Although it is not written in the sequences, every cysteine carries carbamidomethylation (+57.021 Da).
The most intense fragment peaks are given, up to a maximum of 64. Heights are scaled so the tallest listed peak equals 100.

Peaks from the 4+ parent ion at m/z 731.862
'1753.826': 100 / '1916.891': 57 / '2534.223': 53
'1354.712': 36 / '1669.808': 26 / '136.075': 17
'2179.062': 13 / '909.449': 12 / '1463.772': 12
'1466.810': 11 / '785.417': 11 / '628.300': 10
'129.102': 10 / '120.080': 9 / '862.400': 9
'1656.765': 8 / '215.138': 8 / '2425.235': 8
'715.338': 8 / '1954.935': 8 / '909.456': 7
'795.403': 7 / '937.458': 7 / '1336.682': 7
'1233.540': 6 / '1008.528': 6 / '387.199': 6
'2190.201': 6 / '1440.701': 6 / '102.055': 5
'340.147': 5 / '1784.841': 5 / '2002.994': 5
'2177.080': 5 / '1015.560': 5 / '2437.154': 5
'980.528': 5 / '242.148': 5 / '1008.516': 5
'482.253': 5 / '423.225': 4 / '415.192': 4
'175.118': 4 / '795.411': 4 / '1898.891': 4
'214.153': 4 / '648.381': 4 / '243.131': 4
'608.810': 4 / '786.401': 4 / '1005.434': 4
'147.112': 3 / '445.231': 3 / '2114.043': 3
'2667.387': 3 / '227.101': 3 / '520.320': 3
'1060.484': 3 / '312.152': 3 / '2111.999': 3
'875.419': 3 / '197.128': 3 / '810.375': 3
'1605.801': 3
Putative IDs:
* GHIVLAGM(ox)NVYPSEFENIKEEYNVR, strong, 90%
Modified residues: oxidation on M8
Elemental formula: C130H198N34O41S
Theoretical neutral mass: 2923.4174 Da
Backbone bonds with an ion: 10 of 24
Peak annotations: 102.055 (immonium E), 120.080 (immonium F), 136.075 (immonium Y), 175.118 (y(1)), 242.148 (int LAG), 520.320 (b(5)), 648.381 (b(7)), 795.411 (b(8)), 909.456 (b(9)), 937.458 (y(7)), 980.528 (a(10)), 1008.528 (b(10)), 1440.701 (y(11)), 1656.765 (y(13)), 1753.826 (y(14)), 1898.891 (y(15)-18), 1916.891 (y(15)), 2111.999 (y(17)-18)

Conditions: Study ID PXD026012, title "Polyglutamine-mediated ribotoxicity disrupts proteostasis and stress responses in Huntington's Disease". Species listed for the study: Homo sapiens and Mus musculus. Conditions of this sample: method: HCD, Orbitrap MS/MS peak list (MaxQuant). Enzymatic digestion was performed using trypsin. The software merged each recognised isotope cluster into one peak at charge 1.